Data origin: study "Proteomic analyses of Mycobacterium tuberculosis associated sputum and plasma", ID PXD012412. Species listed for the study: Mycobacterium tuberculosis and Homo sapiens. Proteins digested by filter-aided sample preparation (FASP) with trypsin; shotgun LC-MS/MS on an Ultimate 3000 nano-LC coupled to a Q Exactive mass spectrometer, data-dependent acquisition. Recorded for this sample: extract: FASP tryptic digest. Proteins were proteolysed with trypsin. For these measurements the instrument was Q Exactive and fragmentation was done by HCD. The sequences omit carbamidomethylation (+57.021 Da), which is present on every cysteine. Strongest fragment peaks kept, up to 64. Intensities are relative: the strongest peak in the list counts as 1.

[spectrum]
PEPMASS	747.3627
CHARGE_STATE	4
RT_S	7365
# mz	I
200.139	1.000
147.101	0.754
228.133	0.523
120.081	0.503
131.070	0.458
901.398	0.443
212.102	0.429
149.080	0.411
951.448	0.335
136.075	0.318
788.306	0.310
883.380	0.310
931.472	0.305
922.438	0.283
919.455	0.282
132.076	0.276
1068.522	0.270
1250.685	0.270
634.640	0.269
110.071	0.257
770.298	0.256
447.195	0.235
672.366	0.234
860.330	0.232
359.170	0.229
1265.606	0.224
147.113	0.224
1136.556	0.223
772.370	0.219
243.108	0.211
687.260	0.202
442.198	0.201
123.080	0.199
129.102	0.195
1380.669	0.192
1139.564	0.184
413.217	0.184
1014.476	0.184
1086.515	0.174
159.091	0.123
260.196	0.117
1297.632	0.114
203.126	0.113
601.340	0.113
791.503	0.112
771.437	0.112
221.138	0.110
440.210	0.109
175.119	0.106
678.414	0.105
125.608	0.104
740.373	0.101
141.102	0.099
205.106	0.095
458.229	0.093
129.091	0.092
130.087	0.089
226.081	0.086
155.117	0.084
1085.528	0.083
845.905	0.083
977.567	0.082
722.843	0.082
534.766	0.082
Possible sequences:
* GGHFCGATLIAPNFVM(ox)SAAHCVANVNVR (prob. 0.99)
PTMs: oxidation on M16; Elemental formula: C128H200N40O37S3; Monoisotopic mass: 2985.4160 Da; Mass error: +1.9 ppm; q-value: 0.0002; Protein: Neutrophil elastase (ELANE, P08246); Position in protein: 51-78; Species: Homo sapiens; Observed mass: 2985.422 Da; Order not shown by the fragments: G1-A7, P12-N13, S17-A18, N24-V27
Labelled peaks: 110.071 imm(H); 120.081 imm(F); 175.119 y1; 359.170 internal PNF; 442.198 b9-H2O²⁺; 534.766 y9²⁺; 601.340 y5; 634.640 y17³⁺; 672.366 y6; 687.260 b7; 722.843 y13²⁺; 740.373 y14-CH4SO²⁺; 770.298 b8-H2O; 771.437 y7; 772.370 y14²⁺; 788.306 b8; 845.905 y15²⁺; 883.380 b9-H2O; 901.398 b9; 919.455 y17-CH4SO²⁺; 931.472 y8; 951.448 y17²⁺; 1014.476 b10; 1068.522 y9; 1085.528 b11; 1139.564 y10; 1297.632 y12; 1380.669 y13-CH4SO